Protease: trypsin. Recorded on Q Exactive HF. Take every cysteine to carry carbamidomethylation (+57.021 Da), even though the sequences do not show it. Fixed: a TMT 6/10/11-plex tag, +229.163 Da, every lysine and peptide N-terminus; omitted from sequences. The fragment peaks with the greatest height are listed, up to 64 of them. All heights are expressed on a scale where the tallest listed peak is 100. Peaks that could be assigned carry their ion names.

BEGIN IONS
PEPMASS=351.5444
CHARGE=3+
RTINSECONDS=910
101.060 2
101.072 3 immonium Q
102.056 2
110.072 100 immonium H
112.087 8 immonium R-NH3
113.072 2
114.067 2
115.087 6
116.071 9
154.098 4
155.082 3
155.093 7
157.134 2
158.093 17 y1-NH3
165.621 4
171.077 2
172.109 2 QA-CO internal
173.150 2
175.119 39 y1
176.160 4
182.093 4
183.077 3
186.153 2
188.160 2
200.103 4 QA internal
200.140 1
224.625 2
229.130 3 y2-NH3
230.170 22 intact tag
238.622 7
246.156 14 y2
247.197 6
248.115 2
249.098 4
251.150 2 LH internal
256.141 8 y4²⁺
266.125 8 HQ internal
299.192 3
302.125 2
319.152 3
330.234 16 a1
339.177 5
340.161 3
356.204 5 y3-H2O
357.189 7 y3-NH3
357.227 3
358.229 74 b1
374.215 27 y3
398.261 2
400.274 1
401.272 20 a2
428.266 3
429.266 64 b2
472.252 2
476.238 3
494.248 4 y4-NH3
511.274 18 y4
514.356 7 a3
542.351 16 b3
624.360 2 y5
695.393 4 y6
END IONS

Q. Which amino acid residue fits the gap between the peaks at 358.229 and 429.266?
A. The two peaks differ by 71.037; this matches alanine (A), residue mass 71.037.

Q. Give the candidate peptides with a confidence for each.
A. QALHQAR
Assignment confidence: firm
Also possible: none in contention

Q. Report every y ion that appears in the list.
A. y1, y2, y3, y4, y5 and y6.

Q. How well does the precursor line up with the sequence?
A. Theoretical m/z = 351.5436, thus error = +2.3 ppm.